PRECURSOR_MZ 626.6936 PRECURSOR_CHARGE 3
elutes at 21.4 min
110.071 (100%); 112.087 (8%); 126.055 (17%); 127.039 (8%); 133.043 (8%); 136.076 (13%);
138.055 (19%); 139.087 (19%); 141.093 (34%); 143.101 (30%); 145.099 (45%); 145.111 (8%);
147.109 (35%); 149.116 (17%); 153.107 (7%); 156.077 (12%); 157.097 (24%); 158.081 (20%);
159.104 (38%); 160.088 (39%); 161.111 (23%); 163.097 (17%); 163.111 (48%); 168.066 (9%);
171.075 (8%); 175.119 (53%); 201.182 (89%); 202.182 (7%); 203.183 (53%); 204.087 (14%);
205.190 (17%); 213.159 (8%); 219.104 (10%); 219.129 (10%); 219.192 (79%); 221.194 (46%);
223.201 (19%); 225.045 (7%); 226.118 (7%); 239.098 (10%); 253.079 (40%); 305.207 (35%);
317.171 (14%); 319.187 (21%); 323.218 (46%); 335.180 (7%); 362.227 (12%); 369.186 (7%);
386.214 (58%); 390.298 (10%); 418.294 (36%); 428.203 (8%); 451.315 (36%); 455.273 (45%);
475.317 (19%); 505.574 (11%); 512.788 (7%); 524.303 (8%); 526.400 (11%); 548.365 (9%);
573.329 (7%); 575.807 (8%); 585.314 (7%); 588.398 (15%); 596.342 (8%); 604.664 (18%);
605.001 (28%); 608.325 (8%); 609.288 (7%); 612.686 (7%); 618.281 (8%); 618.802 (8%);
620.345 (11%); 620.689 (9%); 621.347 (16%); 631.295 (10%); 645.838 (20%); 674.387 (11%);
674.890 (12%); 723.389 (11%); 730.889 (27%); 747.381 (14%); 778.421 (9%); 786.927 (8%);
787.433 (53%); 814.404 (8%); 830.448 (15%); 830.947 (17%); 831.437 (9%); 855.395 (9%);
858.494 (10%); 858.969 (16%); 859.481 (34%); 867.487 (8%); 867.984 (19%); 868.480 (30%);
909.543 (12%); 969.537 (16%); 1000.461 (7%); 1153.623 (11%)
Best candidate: [iTRAQ8plex]-LGIHEDSTNRK[iTRAQ8plex] [99%]
Molecular formula: C66[13C]14H136N24[15N]2O25
Precursor mass error: +0.5 ppm
Intensity explained: 18%
Bond coverage: 7 of 10
Neutral mass: 1877.059 Da
Residues whose order the peaks leave open: S7-R10
Peak identities:
- 110.071: H immonium
- 112.087: R-NH3 immonium
- 390.298: a1
- 418.294: b1
- 451.315: y1
- 455.273: y5²⁺
- 475.317: b2
- 512.788: y6²⁺
- 588.398: b3
- 620.689: prec-H2O³⁺
- 645.838: y8²⁺
- 730.889: y10²⁺
- 909.543: y5
- 969.537: b6
- 1153.623: y7

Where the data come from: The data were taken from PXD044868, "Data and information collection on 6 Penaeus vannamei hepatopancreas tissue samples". Sample source (organism): Penaeus vannamei. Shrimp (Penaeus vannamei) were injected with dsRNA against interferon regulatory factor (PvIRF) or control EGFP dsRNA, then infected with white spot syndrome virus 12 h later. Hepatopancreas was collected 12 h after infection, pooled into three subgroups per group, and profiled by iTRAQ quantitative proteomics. Sample details: material: hepatopancreas; treatment: white spot syndrome virus infection; time: 12 h post infection. The protein sample was treated with trypsin for digestion. Measurements were performed with Q Exactive HF as the instrument.